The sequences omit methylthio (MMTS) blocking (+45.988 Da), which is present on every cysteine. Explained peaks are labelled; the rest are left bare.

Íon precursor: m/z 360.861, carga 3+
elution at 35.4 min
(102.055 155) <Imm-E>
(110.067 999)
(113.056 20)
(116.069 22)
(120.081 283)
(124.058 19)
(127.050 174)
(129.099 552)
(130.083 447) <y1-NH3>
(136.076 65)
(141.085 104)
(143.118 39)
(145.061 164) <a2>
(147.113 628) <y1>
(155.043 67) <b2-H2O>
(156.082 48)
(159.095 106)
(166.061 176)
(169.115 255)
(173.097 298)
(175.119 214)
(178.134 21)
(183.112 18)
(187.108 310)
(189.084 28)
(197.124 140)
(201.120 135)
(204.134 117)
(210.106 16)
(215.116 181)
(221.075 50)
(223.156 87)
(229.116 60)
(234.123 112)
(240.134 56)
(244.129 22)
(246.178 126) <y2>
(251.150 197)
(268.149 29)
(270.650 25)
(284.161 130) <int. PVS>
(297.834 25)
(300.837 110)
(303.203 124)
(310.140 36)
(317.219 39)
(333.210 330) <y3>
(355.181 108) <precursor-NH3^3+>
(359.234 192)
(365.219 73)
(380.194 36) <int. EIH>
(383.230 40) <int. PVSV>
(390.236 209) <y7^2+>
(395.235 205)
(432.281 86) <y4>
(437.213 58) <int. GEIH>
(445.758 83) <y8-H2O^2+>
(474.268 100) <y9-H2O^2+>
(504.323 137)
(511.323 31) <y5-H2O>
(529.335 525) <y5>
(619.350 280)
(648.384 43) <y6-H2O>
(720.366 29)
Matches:
#1 DGEIHPVSVK (confidence 0.99)
Monoisotopic mass: 1079.5611 Da | Intensity explained: 35% | Backbone bonds with an ion: 6 of 9 | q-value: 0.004 | Neutral mass: 1079.561 Da | Stretches of unproven order: D1-E3, I4-H5

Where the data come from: Sample species: Gallus gallus. The sample was digested using trypsin. Recorded on Q Exactive.